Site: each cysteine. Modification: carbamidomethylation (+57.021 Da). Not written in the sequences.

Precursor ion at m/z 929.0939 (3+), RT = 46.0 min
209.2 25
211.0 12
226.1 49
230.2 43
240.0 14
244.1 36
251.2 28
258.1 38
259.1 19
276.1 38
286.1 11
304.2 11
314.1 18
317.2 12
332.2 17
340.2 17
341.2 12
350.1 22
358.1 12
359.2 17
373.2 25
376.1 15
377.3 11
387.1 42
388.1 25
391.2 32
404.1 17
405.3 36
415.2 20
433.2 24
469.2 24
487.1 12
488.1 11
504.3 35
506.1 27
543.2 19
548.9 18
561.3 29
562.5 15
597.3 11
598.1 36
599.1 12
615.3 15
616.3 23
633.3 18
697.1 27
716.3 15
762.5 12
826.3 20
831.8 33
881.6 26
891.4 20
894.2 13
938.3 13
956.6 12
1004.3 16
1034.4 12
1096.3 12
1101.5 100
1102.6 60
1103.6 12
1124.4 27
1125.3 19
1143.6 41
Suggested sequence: DKFDSQCGWPSFTKPIEEEVEEK
Confidence in the match: 99%
Runners-up: none found
Modifications: only the fixed ones; Monoisotopic mass: 2784.2589 Da; Cleavages seen: 13 of 22; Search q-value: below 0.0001; From protein: Peptide methionine sulfoxide reductase MsrB (msrB, P54155); Species: Bacillus subtilis; Stretches of unproven order: D1-K2, S5-G8, P10-K14, E22-K23
Peaks accounted for:
209.2 25 unassigned
211.0 12 unassigned
226.1 49 b2-18
230.2 43 unassigned
240.0 14 unassigned
244.1 36 b2
251.2 28 unassigned
258.1 38 unassigned
259.1 19 unassigned
276.1 38 y2
286.1 11 unassigned
304.2 11 unassigned
314.1 18 unassigned
317.2 12 y5^2
332.2 17 unassigned
340.2 17 unassigned
341.2 12 unassigned
350.1 22 unassigned
358.1 12 unassigned
359.2 17 unassigned
373.2 25 b3-18
376.1 15 unassigned
377.3 11 unassigned
387.1 42 unassigned
388.1 25 unassigned
391.2 32 b3
404.1 17 unassigned
405.3 36 y3
415.2 20 unassigned
433.2 24 unassigned
469.2 24 unassigned
487.1 12 unassigned
488.1 11 unassigned
504.3 35 y4
506.1 27 b4
543.2 19 unassigned
548.9 18 unassigned
561.3 29 unassigned
562.5 15 unassigned
597.3 11 unassigned
598.1 36 unassigned
599.1 12 unassigned
615.3 15 y5-18 or y10^2
616.3 23 unassigned
633.3 18 y5
697.1 27 unassigned
716.3 15 unassigned
762.5 12 y6
826.3 20 unassigned
831.8 33 y14^2
881.6 26 unassigned
891.4 20 y7
894.2 13 unassigned
938.3 13 b8
956.6 12 unassigned
1004.3 16 y8
1034.4 12 unassigned
1096.3 12 unassigned
1101.5 100 y9
1102.6 60 y9+i
1103.6 12 unassigned
1124.4 27 b9
1125.3 19 b9+i
1143.6 41 unassigned

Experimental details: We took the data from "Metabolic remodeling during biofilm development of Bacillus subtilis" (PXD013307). Source organism: Bacillus subtilis subsp. subtilis NCIB 3610 = ATCC 6051 = DSM 10. Sample conditions: strain: NCIB 3610; material: pellicle biofilm cells; time: 32 h. Digestion enzyme: trypsin. Spectra were acquired by HCD fragmentation. Fragment masses are of low resolution, good to about 0.5 m/z.